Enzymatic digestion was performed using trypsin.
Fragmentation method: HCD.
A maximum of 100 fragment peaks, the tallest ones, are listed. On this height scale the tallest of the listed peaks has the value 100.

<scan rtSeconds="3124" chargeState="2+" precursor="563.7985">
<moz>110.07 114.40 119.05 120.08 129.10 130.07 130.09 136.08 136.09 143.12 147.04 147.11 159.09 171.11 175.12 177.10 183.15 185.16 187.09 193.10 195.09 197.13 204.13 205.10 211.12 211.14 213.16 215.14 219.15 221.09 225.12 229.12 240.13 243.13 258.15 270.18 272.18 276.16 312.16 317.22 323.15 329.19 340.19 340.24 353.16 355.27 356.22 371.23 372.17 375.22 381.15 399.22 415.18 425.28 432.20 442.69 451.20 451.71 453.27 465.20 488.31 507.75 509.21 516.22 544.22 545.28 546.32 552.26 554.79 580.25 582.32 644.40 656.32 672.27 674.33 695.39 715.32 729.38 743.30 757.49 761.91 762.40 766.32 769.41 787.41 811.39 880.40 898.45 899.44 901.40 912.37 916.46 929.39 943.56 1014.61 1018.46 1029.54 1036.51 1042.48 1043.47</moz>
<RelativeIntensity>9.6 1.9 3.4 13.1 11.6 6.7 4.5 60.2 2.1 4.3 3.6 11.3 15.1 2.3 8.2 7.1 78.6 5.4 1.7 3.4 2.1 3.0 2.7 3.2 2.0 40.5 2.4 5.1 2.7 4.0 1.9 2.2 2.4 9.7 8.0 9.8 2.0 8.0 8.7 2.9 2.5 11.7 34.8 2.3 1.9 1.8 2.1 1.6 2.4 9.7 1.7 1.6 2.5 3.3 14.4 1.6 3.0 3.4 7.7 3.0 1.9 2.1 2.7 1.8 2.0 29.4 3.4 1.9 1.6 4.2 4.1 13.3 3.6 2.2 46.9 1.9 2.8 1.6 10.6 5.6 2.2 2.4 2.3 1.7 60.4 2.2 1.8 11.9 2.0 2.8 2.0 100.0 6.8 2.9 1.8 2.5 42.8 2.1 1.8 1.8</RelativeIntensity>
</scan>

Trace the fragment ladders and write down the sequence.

The 2+ precursor ion, m/z 563.7985, has neutral mass 1125.582 Da.

y series (read from the C-terminus; start 19.018, water plus a proton):
y1 175.12: +156.10 = R
y3 329.19: +154.07 = a gap (could be G + P, in either order)
y4 432.20: +103.01 = C
y5 545.28: +113.08 = L/I
y6 674.33: +129.05 = E
y7 787.41: +113.08 = L/I
y8 916.46: +129.05 = E
y9 1029.54: +113.08 = L/I
From the last y ion to the intact peptide (MH+): 97.05 = P

The b ladder begins at 1.007 (a proton) and is read from the N-terminus:
b2 211.14: +210.13 = a gap (could be L/I + P, in either order)
b3 340.19: +129.05 = E
b4 453.27: +113.08 = L/I
b5 582.32: +129.05 = E
b6 695.39: +113.07 = L/I

So far the sequence reads PLELELC<gap 154.07>R, with masses in place of the unread parts. I and L are not distinguished.

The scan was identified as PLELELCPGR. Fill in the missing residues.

PG accounts for the 154.07 gap (calc. 154.074).
Whole peptide: calculated 1125.585 Da, measured 1125.582.

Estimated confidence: 99%
Peak identities: 175.12 -> y1, 183.15 -> a2, 211.14 -> b2, 215.14 -> int LE-CO, 225.12 -> int LE-H2O, 243.13 -> int LE, 312.16 -> y3-NH3, 329.19 -> y3, 340.19 -> b3, 356.22 -> int LEL, 372.17 -> int ELE, 415.18 -> y4-NH3, 425.28 -> a4, 432.20 -> y4, 453.27 -> b4, 545.28 -> y5, 554.79 -> prec-H2O²⁺, 582.32 -> b5, 656.32 -> y6-H2O, 674.33 -> y6, 695.39 -> b6, 787.41 -> y7, 898.45 -> y8-H2O, 916.46 -> y8, 1029.54 -> y9